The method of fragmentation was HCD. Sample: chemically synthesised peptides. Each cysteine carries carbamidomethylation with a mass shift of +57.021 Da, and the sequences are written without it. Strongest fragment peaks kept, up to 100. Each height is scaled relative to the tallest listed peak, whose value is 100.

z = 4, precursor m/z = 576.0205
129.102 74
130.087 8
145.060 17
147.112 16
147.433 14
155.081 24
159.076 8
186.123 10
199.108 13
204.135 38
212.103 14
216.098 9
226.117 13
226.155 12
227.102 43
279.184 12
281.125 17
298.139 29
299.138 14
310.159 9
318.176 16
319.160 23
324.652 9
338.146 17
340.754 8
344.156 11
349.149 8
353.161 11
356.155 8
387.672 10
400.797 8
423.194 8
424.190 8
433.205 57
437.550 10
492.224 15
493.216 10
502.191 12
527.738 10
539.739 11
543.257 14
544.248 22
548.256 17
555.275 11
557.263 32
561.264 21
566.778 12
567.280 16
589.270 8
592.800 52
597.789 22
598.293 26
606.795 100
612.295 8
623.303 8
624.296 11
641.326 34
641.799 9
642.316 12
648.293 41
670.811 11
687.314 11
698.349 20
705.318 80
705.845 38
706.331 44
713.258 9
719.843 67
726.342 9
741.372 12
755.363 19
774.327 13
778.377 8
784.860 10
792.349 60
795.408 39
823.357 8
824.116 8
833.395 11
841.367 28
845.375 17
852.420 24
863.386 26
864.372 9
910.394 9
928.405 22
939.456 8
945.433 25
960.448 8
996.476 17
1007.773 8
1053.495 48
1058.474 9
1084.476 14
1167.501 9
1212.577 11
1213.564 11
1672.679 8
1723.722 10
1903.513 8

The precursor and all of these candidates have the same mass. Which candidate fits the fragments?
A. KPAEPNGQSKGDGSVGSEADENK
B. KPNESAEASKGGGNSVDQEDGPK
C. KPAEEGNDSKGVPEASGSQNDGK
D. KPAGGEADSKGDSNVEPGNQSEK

C, which is KPAEEGNDSKGVPEASGSQNDGK.

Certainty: very high
Explained peaks: 129.102 [y1-H2O]; 130.087 [y1-NH3]; 145.060 [int. SG]; 147.112 [y1]; 159.076 [int. AS]; 186.123 [y2-H2O]; 199.108 [int. PE-CO]; 204.135 [y2]; 216.098 [int. SQ]; 226.155 [b2]; 227.102 [int. PE]; 279.184 [b3-H2O]; 298.139 [b6-NH3 2+]; 319.160 [y3]; 324.652 [y6 2+]; 344.156 [y7-H2O 2+]; 353.161 [y7 2+]; 387.672 [y8-H2O 2+]; 423.194 [y9-H2O 2+]; 433.205 [y4]; 543.257 [y5-H2O]; 548.256 [b11-H2O 2+]; 555.275 [b5]; 557.263 [b11 2+]; 561.264 [y5]; 597.789 [b12-H2O 2+]; 598.293 [b12-H2O 2+ iso1]; 606.795 [b12 2+]; 612.295 [b6]; 648.293 [y6]; 687.314 [y7-H2O]; 698.349 [a7]; 705.318 [y7]; 719.843 [b14 2+]; 726.342 [b7]; 755.363 [b15 2+]; 774.327 [y8-H2O]; 792.349 [y8]; 823.357 [b8-H2O]; 841.367 [b8]; 863.386 [y9]; 910.394 [b9-H2O]; 928.405 [b9]; 1212.577 [b12]